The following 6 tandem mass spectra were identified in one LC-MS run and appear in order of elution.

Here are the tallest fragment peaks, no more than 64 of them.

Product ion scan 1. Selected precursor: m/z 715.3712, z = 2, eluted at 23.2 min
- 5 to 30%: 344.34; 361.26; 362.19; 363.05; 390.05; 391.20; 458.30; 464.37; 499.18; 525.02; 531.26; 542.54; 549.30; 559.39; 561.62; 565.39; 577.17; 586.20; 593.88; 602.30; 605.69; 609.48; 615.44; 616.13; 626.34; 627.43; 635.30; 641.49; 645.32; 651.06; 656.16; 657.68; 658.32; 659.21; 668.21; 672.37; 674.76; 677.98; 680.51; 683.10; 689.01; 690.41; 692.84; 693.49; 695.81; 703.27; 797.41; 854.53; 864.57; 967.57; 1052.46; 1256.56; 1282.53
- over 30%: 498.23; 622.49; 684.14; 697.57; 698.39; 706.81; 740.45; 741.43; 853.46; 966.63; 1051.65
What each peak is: 361.26 [y3] | 464.37 [b5] | 498.23 [y4] | 499.18 [y4 M+1] | 549.30 [a6] | 559.39 [b6-18] | 565.39 [y9(2+)] | 577.17 [b6] | 593.88 [y10(2+)] | 622.49 [y11(2+)] | 626.34 [y5] | 672.37 [b7-18] | 690.41 [b7] | 706.81 [p-18(2+)] | 740.45 [y6] | 853.46 [y7] | 854.53 [y7 M+1] | 966.63 [y8] | 967.57 [y8 M+1] | 1051.65 [b10-18] | 1052.46 [b10-18 M+1]
Putative IDs: {"GEGGYLINKHGER": 0.99}
PTMs: none | Chemical formula: C61H96N20O20 | Intensity explained: 53%

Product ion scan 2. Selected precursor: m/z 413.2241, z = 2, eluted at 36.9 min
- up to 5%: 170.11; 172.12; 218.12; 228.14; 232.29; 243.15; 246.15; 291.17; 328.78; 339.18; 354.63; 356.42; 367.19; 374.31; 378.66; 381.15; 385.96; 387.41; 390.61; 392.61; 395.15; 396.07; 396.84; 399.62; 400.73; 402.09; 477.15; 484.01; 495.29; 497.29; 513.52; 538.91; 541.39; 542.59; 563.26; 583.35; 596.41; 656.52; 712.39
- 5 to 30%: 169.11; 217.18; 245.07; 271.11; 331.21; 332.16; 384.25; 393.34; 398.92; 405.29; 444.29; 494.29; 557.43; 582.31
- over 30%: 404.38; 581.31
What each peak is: 217.18 [a2] | 245.07 [b2] | 331.21 [y3] | 332.16 [b3] | 404.38 [p-18(2+)] | 494.29 [y4] | 563.26 [y5-18] | 581.31 [y5] | 582.31 [y5 M+1] | 712.39 [y6]
Putative IDs: {"LMSYGRV": 0.98}
PTMs: none | Chemical formula: C36H60N10O10S | Intensity explained: 66%

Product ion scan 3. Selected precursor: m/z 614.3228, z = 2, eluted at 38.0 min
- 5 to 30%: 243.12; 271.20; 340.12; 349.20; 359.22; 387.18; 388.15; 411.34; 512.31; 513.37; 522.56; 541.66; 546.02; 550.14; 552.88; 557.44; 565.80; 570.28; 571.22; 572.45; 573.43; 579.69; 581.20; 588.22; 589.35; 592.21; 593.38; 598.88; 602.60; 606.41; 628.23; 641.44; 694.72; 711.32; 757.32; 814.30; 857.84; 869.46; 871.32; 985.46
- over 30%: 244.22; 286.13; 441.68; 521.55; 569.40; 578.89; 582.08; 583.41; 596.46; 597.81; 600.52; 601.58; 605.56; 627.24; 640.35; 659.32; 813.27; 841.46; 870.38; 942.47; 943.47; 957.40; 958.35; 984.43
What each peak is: 244.22 [y2] | 286.13 [b3] | 359.22 [y3] | 387.18 [b4] | 521.55 [y10(2+)] | 569.40 [y5] | 588.22 [b6] | 605.56 [p-18(2+)] | 640.35 [y6] | 641.44 [y6 M+1] | 659.32 [b7] | 841.46 [y8] | 869.46 [b9] | 942.47 [y9] | 943.47 [y9 M+1] | 984.43 [b10] | 985.46 [b10 M+1]
Putative IDs: {"DAVTSNAPIDPK": 0.99}
PTMs: none | Chemical formula: C52H86N14O20 | Intensity explained: 34%

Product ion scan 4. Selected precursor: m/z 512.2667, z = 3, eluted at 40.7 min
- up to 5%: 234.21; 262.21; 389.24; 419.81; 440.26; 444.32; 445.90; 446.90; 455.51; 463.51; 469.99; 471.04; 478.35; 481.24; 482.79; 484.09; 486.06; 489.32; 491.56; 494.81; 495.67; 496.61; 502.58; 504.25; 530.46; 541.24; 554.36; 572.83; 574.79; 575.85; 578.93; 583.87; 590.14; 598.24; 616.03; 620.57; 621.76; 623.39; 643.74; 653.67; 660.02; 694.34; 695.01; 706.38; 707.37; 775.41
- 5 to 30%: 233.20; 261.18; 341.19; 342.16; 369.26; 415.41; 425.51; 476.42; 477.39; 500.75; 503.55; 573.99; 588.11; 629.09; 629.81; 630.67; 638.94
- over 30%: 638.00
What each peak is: 233.20 [a2] | 261.18 [b2] | 369.26 [y3] | 389.24 [b3] | 415.41 [y7(2+)] | 554.36 [y5] | 573.99 [y10(2+)] | 583.87 [b10(2+)] | 629.09 [y11-18(2+)] | 638.00 [y11(2+)] | 706.38 [b6] | 707.37 [b6 M+1]
Putative IDs: {"FLQSDDFKNAPPR": 0.99}
PTMs: none | Chemical formula: C69H103N19O21 | Intensity explained: 55%

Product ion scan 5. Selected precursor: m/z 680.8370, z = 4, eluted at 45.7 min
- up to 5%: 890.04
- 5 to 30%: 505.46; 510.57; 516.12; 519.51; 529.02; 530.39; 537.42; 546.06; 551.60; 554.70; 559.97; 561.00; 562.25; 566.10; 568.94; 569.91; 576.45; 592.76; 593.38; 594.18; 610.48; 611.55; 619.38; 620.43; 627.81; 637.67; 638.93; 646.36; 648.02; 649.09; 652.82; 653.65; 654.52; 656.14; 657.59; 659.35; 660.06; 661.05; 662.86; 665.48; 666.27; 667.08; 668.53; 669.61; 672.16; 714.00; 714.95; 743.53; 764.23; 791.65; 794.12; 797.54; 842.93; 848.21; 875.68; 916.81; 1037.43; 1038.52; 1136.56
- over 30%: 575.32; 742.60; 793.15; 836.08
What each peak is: 519.51 [b9(2+)] | 562.25 [y15(3+)] | 568.94 [b10(2+)] | 592.76 [y10(2+)] | 619.38 [b11(2+)] | 638.93 [b12-18(2+)] | 648.02 [b12(2+)] | 657.59 [y11(2+)] | 714.00 [y12(2+)] | 742.60 [y13(2+)] | 793.15 [y14(2+)] | 836.08 [y22(3+)] | 1037.43 [b9] | 1038.52 [b9 M+1] | 1136.56 [b10]
Putative IDs: {"NTDTEKQGYVTGLEPGTSFSYNRR": 0.90}
PTMs: none | Chemical formula: C116H178N34O42 | Intensity explained: 41%

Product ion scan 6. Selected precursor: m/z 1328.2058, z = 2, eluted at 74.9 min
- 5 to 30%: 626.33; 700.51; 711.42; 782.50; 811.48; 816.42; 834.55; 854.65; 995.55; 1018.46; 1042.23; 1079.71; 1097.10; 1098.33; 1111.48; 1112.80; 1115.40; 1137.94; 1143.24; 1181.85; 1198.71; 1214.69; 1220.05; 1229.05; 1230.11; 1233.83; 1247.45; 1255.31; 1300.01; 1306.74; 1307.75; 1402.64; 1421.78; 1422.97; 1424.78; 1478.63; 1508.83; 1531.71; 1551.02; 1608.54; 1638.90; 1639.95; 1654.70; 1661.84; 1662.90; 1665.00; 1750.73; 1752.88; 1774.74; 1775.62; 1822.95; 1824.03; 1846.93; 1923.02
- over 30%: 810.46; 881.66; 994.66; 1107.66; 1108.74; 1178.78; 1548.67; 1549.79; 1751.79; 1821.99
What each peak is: 711.42 [b6] | 782.50 [a7] | 810.46 [b7] | 811.48 [b7 M+1] | 816.42 [y8-18] | 881.66 [b8] | 994.66 [b9] | 995.55 [b9 M+1] | 1018.46 [y10] | 1079.71 [a10] | 1107.66 [b10] | 1108.74 [b10 M+1] | 1178.78 [b11] | 1181.85 [b23-18(2+)] | 1255.31 [b24(2+)] | 1306.74 [b12] | 1421.78 [b13] | 1422.97 [b13 M+1] | 1508.83 [b14] | 1531.71 [y15-17] | 1548.67 [y15] | 1549.79 [y15 M+1] | 1661.84 [y16] | 1662.90 [y16 M+1] | 1774.74 [y17] | 1775.62 [y17 M+1] | 1821.99 [b17] | 1822.95 [b17 M+1] | 1923.02 [b18]
Putative IDs: {"RQQNALVALIAQDSELATEGLSAEQ": 0.99}
PTMs: none | Chemical formula: C111H187N33O42 | Intensity explained: 65%

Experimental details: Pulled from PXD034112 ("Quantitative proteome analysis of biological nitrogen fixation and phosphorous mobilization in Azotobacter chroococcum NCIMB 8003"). Sample conditions: organism: Azotobacter chroococcum; strain: NCIMB 8003; material: cells. Protease: trypsin. These are CID spectra acquired on Orbitrap Fusion. The fragment scans are low resolution (about ±0.5 m/z).